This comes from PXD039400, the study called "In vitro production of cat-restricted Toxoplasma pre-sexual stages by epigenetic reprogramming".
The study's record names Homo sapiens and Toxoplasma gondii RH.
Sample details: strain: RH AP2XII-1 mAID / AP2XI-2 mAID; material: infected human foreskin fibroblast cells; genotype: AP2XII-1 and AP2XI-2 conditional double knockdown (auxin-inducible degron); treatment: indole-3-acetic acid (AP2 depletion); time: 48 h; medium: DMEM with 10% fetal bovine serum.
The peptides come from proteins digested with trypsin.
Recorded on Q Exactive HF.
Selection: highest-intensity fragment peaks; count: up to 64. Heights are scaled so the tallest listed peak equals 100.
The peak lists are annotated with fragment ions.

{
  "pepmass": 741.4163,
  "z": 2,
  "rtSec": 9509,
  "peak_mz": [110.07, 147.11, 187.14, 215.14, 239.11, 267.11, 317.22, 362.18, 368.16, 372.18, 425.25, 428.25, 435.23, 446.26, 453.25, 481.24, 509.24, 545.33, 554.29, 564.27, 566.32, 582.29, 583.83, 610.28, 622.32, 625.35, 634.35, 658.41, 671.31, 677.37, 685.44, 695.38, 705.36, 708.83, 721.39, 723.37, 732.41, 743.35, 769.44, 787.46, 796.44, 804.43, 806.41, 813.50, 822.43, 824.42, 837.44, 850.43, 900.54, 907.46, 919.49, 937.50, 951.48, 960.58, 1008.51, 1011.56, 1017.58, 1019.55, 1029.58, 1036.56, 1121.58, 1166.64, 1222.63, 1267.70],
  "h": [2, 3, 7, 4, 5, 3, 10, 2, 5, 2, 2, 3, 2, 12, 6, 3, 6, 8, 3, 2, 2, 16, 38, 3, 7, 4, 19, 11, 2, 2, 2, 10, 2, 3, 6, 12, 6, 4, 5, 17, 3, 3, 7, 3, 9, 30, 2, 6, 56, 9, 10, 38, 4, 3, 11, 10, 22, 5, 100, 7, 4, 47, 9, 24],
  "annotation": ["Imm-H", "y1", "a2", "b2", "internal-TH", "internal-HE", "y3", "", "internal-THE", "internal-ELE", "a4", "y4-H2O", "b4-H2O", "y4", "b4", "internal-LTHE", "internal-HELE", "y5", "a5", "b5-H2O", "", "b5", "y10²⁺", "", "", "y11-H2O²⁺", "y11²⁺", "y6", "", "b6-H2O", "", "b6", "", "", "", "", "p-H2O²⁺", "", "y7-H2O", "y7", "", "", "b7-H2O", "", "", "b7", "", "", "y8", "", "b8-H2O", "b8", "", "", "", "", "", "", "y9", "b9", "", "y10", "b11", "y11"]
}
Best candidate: TLTHELELVEGLK, confident, 99%
PTMs: none
Cleavages seen: 11 of 12
Observed mass: 1480.818 Da
Stretches of unproven order: T1-L2